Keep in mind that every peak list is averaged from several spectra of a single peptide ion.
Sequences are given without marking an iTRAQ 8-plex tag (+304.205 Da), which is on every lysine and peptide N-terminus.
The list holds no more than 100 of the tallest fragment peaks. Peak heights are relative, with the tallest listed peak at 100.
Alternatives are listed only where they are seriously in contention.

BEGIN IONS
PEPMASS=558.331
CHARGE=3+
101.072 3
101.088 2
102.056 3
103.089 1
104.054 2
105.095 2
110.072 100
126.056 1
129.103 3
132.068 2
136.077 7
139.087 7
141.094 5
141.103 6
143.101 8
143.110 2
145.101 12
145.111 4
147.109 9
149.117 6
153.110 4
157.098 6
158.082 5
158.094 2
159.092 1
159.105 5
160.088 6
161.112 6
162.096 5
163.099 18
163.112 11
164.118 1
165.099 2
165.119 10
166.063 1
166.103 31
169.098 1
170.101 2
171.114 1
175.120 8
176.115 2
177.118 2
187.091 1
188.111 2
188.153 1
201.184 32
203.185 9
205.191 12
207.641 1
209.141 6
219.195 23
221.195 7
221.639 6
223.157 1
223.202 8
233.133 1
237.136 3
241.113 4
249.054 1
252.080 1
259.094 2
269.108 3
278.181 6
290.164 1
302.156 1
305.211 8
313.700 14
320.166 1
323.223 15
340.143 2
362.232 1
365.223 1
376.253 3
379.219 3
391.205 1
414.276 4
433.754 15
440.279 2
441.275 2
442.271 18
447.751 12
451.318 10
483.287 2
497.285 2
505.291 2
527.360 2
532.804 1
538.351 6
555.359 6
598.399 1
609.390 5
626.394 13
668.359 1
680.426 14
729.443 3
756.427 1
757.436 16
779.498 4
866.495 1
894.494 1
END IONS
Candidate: HIAMHVAASK
How sure: almost certain
Formula: C60[13C]14H125N21[15N]2O18S
Explained intensity: 41%
Bond coverage: 9 of 9
Order taken from the database: none
Peaks accounted for: 451.318: y1+; 538.351: y2+; 609.390: y3+; 680.426: y4+; 779.498: y5+; 442.271: b1+; 221.639: b1++; 555.359: b2+; 278.181: b2++; 626.394: b3+; 313.700: b3++; 757.436: b4+; 379.219: b4++; 894.494: b5+; 447.751: b5++; 497.285: b6++; 532.804: b7++; 414.276: a1+; 527.360: a2+; 598.399: a3+; 729.443: a4+; 866.495: a5+; 340.143: internal AMH; 104.054: immonium M; 110.072: immonium H; 305.211: cleaved tag

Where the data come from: The biological source of the sample is Escherichia coli. Fragmentation = HCD.